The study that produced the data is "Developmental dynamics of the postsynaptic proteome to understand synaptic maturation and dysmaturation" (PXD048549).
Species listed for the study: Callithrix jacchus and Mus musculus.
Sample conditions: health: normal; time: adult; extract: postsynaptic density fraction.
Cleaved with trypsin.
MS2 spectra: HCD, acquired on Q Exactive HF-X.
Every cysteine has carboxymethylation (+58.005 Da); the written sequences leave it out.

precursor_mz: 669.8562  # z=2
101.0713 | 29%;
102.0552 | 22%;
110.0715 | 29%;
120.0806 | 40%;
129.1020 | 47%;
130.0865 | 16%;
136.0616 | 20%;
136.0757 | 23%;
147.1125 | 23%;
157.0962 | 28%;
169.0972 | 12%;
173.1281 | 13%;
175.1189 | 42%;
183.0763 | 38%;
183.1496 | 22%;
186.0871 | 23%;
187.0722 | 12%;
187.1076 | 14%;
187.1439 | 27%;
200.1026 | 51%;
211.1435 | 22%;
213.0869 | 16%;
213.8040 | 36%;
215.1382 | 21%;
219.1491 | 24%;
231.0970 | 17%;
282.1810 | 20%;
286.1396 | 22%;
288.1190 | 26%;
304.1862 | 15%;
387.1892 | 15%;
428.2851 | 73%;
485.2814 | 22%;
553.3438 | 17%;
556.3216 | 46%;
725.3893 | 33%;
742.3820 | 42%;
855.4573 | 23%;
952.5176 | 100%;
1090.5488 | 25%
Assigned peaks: immonium E at 102.06, a2 at 129.10, b2 at 157.10, y1 at 175.12, int PLA at 282.18, b3 at 286.14, int GET at 288.12, b4 at 387.19, y5 at 485.28, y6 at 556.32, y8 at 742.38, y9 at 855.46, y10 at 952.52
Call: VGETPLADAPAAAR
Certainty: near certain
Mods: none | Chemical formula: C57H95N17O20 | Error: +2.9 ppm | Intensity explained: 40% | Source protein: Solute carrier family 12 member 2 (SLC12A2, A0A8I3WUF6) | Residues: 18-31 | Stretches of unproven order: V1-G2, A7-D8, P10-A13